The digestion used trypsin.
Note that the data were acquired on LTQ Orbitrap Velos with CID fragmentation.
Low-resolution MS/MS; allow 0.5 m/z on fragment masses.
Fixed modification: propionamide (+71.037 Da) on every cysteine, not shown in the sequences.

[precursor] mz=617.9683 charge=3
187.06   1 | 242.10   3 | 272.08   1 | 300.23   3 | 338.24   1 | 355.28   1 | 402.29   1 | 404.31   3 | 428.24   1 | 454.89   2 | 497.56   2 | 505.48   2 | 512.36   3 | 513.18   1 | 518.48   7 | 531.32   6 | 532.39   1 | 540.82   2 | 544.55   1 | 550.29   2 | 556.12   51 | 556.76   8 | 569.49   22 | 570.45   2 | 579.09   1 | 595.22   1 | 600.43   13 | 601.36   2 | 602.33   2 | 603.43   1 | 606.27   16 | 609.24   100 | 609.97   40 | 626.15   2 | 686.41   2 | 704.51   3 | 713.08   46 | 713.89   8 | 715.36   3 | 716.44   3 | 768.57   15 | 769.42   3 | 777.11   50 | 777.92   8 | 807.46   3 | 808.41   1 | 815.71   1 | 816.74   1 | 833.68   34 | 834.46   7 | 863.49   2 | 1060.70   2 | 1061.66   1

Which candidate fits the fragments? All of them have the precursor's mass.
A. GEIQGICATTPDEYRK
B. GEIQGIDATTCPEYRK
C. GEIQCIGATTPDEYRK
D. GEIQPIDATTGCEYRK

The answer is C. Matched b and y ion counts: 13 for A, 8 for B, 17 for C and 9 for D.

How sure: 99%
Fragment matches:
300.23 b3
404.31 y6++
454.89 y7++
505.48 y8++
518.48 y13+++
540.82 y9++
556.12 y14+++
569.49 y10++
602.33 b5
603.43 b5 M+1
626.15 y11++
713.08 y12++
715.36 b6
777.11 y13++
807.46 y6
808.41 y6 M+1
833.68 y14++